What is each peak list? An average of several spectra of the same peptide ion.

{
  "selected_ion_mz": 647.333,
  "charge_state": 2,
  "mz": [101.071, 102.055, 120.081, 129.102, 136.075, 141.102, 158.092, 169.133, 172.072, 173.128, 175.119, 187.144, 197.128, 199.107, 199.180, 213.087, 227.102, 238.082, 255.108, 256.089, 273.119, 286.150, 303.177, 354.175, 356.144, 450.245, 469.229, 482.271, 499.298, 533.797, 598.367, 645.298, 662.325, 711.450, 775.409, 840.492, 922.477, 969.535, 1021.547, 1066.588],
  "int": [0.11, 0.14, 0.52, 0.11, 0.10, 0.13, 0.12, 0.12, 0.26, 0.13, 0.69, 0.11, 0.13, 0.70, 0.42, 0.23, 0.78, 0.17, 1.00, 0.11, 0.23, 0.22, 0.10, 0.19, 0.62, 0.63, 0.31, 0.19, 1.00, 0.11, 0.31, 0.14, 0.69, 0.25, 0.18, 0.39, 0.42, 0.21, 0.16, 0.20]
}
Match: NGTVFIPDFQR (very high)
Elemental formula: C59H88N16O17
Calculated monoisotopic mass: 1292.6513 Da
Matched intensity: 47%
Assignments:
- 101.07: Q immonium
- 120.08: F immonium
- 158.09: y1-NH3+
- 172.07: b2+
- 175.12: y1+
- 213.09: int(PD)
- 255.11: b3-H2O+
- 256.09: b3-NH3+
- 273.12: b3+
- 286.15: y2-NH3+
- 303.18: y2+
- 354.18: b4-H2O+
- 450.25: y3+
- 645.30: y5-NH3+
- 662.33: y5+
- 775.41: y6+
- 922.48: y7+
- 1021.55: y8+

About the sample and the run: Taxonomy: Escherichia coli. Dissociation method: HCD.